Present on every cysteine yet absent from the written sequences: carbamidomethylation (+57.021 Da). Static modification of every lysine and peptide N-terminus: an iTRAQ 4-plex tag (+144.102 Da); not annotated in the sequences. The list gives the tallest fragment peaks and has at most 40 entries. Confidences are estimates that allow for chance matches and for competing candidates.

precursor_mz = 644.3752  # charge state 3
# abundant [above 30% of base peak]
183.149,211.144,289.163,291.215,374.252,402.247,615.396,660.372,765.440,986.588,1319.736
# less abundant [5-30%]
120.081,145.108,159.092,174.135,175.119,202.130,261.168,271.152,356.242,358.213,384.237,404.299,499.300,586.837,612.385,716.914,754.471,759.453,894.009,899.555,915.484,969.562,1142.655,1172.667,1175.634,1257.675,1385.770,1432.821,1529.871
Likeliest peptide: GSIPIFWSQRPNLK
Estimated probability: 99%
Alternatives: none in contention
Calculated monoisotopic mass: 1930.1032 Da; Mass error: +0.3 ppm; Share of listed intensity explained: 91%; Backbone bonds with an ion: 11 of 13; Source protein: Phosphatidylinositol-3-phosphatase SAC1 (Sacm1l, Q9EP69); Protein's organism: Mus musculus; Residues the ladder does not order: Q9-R10, P11-N12
Annotation:
* 289.163 = b(2)+
* 765.440 = y(11)++
* 402.247 = b(3)+
* 374.252 = a(3)+
* 183.149 = internal IP-CO
* 615.396 = y(4)+
* 211.144 = internal IP
* 660.372 = y(9)++
* 1319.736 = y(9)+
* 291.215 = y(1)+
* 986.588 = y(7)+
* 1172.667 = y(8)+
* 261.168 = a(2)+
* 159.092 = imm. W
* 358.213 = internal PIF
* 716.914 = y(10)++
* 120.081 = imm. F
* 612.385 = b(5)+
* 586.837 = y(8)++
* 202.130 = b(1)+
* 384.237 = b(3)-H2O+
* 404.299 = y(2)+
* 271.152 = b(2)-H2O+
* 145.108 = cleaved tag
* 969.562 = y(7)-NH3+
* 754.471 = y(5)-NH3+
* 1529.871 = y(11)+
* 759.453 = b(6)+
* 499.300 = b(4)+
* 174.135 = a(1)+
* 1432.821 = y(10)+
* 899.555 = y(6)+

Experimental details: Taxon: Mus musculus. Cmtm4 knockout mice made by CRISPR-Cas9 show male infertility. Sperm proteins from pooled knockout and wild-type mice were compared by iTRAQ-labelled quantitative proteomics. The digestion used trypsin. Mass spectrometer: Q Exactive.